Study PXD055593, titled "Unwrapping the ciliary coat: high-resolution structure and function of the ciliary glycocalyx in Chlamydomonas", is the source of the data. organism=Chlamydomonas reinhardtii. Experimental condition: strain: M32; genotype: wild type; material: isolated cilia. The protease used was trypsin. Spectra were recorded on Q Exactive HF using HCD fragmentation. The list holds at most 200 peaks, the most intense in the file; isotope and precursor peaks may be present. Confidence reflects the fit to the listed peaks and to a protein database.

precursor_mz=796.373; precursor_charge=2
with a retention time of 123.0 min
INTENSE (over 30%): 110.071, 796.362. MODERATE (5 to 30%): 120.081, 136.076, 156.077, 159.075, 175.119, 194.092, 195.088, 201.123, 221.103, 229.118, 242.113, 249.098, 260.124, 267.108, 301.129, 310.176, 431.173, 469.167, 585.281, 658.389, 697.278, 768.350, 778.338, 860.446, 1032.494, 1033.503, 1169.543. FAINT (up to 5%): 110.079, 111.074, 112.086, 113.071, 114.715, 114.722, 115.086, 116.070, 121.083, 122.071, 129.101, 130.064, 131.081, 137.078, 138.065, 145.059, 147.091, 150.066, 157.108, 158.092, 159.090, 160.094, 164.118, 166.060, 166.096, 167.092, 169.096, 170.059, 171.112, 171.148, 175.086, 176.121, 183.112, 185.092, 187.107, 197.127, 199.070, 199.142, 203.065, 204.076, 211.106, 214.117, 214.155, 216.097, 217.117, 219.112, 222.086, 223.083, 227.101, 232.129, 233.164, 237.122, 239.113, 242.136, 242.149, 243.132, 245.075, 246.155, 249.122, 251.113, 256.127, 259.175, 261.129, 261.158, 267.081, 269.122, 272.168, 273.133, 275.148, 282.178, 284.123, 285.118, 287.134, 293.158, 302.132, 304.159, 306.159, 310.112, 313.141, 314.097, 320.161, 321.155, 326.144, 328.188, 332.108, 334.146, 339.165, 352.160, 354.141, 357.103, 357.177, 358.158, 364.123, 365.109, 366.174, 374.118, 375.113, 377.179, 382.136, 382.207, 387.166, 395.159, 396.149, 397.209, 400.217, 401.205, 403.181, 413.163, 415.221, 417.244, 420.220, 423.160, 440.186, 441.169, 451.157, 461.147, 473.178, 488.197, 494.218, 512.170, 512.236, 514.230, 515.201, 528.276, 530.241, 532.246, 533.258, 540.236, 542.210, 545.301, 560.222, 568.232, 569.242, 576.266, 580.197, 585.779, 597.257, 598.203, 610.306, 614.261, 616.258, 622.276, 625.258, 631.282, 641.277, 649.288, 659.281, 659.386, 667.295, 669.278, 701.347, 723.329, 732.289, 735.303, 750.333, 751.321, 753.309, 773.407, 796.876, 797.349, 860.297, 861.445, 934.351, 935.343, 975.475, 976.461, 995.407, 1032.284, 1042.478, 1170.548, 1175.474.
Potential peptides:
1) TGTYHGDSDLQLER (prob. 99%)
Elemental formula: C66H102N20O26
Theoretical neutral mass: 1590.7274 Da
Protein match: Tubulin beta-1/beta-2 chain (TUBB1, P04690)
Neutral mass: 1590.731 Da
Peptide ends: one end was not made by the enzyme
Order taken from the database: T1-G2
Explained peaks:
mz,ion
110.071,imm H
111.074,imm H iso1
112.086,imm R-NH3
131.081,a_2
136.076,imm Y
137.078,imm Y iso1
157.108,y_1-H2O
158.092,y_1-NH3
159.075,b_2
167.092,int HG-CO
175.119,y_1
176.121,y_1 iso1
195.088,int HG
201.123,int DL-CO
203.065,int DS
214.155,int LQ-CO
229.118,int DL
232.129,a_3
242.113,b_3-H2O
242.149,int LQ
243.132,int LE
260.124,b_3
261.129,b_3 iso1
273.133,int YH-CO
287.134,y_2-NH3
301.129,int YH
304.159,y_2
310.112,int HGD
357.177,int DLQ
375.113,int GDSD
400.217,y_3-NH3
417.244,y_3
473.178,int YHGD
528.276,y_4-NH3
545.301,y_4
576.266,y_10-H2O²⁺
585.281,y_10²⁺
585.779,y_10²⁺ iso1
658.389,y_5
659.386,y_5 iso1
732.289,b_7
773.407,y_6
860.446,y_7
861.445,y_7 iso1
934.351,b_9
975.475,y_8
1032.494,y_9
1033.503,y_9 iso1
1169.543,y_10
1170.548,y_10 iso1
1175.474,b_11